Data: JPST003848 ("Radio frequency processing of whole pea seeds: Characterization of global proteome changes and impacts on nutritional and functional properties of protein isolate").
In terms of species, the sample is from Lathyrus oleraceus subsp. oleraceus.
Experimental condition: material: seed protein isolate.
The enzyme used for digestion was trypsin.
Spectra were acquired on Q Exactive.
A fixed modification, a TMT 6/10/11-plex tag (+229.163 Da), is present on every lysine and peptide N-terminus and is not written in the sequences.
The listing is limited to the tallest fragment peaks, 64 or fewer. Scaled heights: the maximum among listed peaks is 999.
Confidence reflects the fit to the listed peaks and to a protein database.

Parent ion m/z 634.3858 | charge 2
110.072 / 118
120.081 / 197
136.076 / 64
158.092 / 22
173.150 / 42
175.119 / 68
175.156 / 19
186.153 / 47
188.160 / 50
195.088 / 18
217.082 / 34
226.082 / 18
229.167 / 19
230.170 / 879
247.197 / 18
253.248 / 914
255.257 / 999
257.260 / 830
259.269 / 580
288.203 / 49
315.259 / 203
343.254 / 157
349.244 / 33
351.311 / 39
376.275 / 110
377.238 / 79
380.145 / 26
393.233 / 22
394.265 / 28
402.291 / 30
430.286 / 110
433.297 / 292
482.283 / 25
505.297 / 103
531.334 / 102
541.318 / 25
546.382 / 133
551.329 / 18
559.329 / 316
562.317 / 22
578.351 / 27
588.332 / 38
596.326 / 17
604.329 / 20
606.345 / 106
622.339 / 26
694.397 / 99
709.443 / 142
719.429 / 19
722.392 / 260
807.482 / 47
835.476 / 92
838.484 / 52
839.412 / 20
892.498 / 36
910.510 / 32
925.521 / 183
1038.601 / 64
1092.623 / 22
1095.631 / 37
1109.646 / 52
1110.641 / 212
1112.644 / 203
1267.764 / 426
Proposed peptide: LSEYIGK
ID confidence: 0.99
Lower-ranked matches: -
Modifications: only the fixed ones; Chemical formula: C53[13C]8H100N10[15N]2O16; Calculated monoisotopic mass: 1266.7589 Da; Share of listed intensity explained: 42%; Bond coverage: 6 of 6; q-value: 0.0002; Measured neutral mass: 1266.757 Da
Peak labels:
110.072 / 118 none
120.081 / 197 none
136.076 / 64 Imm-Y
158.092 / 22 none
173.150 / 42 none
175.119 / 68 none
175.156 / 19 none
186.153 / 47 none
188.160 / 50 none
195.088 / 18 none
217.082 / 34 none
226.082 / 18 none
229.167 / 19 none
230.170 / 879 cleaved tag
247.197 / 18 none
253.248 / 914 none
255.257 / 999 none
257.260 / 830 none
259.269 / 580 none
288.203 / 49 none
315.259 / 203 a1+
343.254 / 157 b1+
349.244 / 33 none
351.311 / 39 none
376.275 / 110 y1+
377.238 / 79 none
380.145 / 26 int(SEY)
393.233 / 22 none
394.265 / 28 none
402.291 / 30 a2+
430.286 / 110 b2+
433.297 / 292 y2+
482.283 / 25 none
505.297 / 103 none
531.334 / 102 a3+
541.318 / 25 b3-H2O+
546.382 / 133 y3+
551.329 / 18 none
559.329 / 316 b3+
562.317 / 22 none
578.351 / 27 none
588.332 / 38 none
596.326 / 17 none
604.329 / 20 none
606.345 / 106 none
622.339 / 26 none
694.397 / 99 a4+
709.443 / 142 y4+
719.429 / 19 none
722.392 / 260 b4+
807.482 / 47 a5+
835.476 / 92 b5+
838.484 / 52 y5+
839.412 / 20 none
892.498 / 36 b6+
910.510 / 32 none
925.521 / 183 y6+
1038.601 / 64 none
1092.623 / 22 none
1095.631 / 37 none
1109.646 / 52 none
1110.641 / 212 none
1112.644 / 203 none
1267.764 / 426 prec+